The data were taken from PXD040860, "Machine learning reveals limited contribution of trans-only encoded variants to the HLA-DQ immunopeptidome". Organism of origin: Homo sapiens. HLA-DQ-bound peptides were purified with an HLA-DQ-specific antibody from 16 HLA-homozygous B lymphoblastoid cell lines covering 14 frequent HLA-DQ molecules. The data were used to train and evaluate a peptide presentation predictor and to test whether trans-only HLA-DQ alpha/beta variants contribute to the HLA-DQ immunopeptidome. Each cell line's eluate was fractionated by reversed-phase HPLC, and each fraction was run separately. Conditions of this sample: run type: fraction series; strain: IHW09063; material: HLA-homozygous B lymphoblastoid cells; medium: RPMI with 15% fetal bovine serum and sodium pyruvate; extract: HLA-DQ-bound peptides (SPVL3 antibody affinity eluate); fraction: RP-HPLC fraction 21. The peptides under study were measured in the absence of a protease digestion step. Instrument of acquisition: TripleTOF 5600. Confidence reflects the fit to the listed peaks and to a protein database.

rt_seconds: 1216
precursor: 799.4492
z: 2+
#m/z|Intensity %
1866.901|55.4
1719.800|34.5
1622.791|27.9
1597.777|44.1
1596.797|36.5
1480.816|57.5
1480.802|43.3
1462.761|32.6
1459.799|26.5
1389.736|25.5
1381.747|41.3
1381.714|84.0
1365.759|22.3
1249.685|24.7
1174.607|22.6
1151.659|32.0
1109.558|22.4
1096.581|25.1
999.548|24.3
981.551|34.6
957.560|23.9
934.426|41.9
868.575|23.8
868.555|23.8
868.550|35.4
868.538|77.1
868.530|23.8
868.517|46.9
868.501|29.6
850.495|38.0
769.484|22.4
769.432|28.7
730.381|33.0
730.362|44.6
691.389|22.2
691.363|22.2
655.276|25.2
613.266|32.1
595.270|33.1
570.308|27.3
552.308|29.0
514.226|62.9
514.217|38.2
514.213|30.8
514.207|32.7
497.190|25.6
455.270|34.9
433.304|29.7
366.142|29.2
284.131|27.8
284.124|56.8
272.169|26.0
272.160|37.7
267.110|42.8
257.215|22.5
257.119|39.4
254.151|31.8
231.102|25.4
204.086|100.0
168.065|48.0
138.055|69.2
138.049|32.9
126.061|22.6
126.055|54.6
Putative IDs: {"IGTLNAAKVPADTEVV": "99%"}
Modified residues: none | Chemical formula: C70H120N18O24 | Mass error: +7.2 ppm | Bond coverage: 8 of 15 | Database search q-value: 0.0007 | From protein: Triosephosphate isomerase (TPI1, P60174) | Observed mass: 1596.884 Da | Order not fixed by the main ion series: I1-T3, L4-A6, P10-D12, T13-E14
Annotation: 254.151 [b(3)-H2O]; 272.160 [b(3)]; 552.308 [b(6)-H2O]; 570.308 [b(6)]; 691.363 [b(14)^2]; 730.362 [y(7)]; 769.432 [b(8)]; 850.495 [b(9)-H2O]; 868.530 [b(9)]; 957.560 [y(9)]; 1151.659 [b(12)]; 1381.747 [b(14)]; 1462.761 [b(15)-H2O]; 1480.802 [b(15)]